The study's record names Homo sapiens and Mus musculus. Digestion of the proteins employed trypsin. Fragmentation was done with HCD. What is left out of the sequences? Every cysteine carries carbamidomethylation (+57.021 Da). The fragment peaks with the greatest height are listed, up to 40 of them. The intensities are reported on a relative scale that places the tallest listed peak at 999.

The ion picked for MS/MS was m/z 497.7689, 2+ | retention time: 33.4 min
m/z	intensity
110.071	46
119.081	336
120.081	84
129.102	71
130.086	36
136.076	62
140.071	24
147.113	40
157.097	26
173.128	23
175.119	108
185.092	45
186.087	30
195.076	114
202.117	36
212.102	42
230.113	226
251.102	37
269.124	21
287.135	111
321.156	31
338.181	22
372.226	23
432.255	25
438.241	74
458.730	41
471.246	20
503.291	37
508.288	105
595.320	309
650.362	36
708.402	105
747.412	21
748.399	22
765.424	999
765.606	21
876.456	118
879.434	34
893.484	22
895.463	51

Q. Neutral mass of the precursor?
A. That works out to 993.523 Da: (m/z − 1.00728) × 2.

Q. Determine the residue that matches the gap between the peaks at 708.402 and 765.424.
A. Subtraction gives 57.022, which matches the residue mass of glycine (G) (57.021).

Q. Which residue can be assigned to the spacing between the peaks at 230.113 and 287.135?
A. gap=57.022; residue=glycine (G); residue mass=57.021

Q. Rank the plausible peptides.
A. TQGLSGLYR - almost certain, 99%

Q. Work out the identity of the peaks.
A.
- 175.119: y1
- 338.181: y2
- 508.288: y4
- 595.320: y5
- 708.402: y6
- 765.424: y7
- 893.484: y8
- 230.113: b2
- 287.135: b3
- 321.156: y2-NH3
- 747.412: y7-H2O
- 748.399: y7-NH3
- 876.456: y8-NH3
- 438.241: y8-H2O++
- 212.102: b2-H2O
- 269.124: b3-H2O
- 202.117: a2
- 186.087: int QG
- 136.076: imm(Y)
Another precursor seems to contribute: LNDFASAVR (2+, m/z 496.76): y4 432.255, y5 503.291, y6 650.362, y8 879.434